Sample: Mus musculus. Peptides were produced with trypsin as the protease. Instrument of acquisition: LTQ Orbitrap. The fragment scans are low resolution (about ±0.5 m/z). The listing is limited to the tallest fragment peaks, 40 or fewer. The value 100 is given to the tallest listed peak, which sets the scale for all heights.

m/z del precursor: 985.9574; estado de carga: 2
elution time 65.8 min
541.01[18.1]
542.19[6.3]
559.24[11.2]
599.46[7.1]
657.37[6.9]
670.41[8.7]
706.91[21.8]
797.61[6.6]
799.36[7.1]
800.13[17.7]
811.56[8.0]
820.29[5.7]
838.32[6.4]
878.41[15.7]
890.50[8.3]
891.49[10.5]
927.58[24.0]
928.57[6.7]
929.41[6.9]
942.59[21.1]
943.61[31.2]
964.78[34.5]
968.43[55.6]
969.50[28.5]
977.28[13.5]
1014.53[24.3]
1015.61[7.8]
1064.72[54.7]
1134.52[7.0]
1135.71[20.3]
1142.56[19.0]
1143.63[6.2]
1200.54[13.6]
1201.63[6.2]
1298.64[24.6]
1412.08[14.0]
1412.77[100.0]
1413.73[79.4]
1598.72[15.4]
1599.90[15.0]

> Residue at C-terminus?
Lysine, i.e. K.

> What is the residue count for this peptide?
Number of residues: 19.

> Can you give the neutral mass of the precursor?
With 1.00728 as the proton mass, (m/z − 1.00728) × 2 = 1969.900 Da.

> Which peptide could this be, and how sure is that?
#1 ESGVGEPDWSGAEAGEFLK(+6.02) (0.99)

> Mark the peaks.
mz,ion
559.24,b6
599.46,y5
670.41,y6
706.91,y13++
799.36,y7
800.13,y15++
878.41,y17++
927.58,y9
928.57,y9 M+1
929.41,a9
977.28,precursor-H2O++
1014.53,y10
1015.61,y10 M+1
1200.54,y11
1201.63,y11 M+1
1298.64,y12-NH3
1412.77,y13
1413.73,y13 M+1
1598.72,y15
1599.90,y15 M+1

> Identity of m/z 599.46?
The identity of the m/z 599.46 peak is y5: the last 5 residues (GEFLK), charge 1+.

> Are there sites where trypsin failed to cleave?
Missed cleavages: none.

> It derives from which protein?
182 kDa tankyrase-1-binding protein (Tnks1bp1, P58871), residues 1245 to 1263.

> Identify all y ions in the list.
y5, y6, y7, y9, y10, y11, y13, y15 and y17.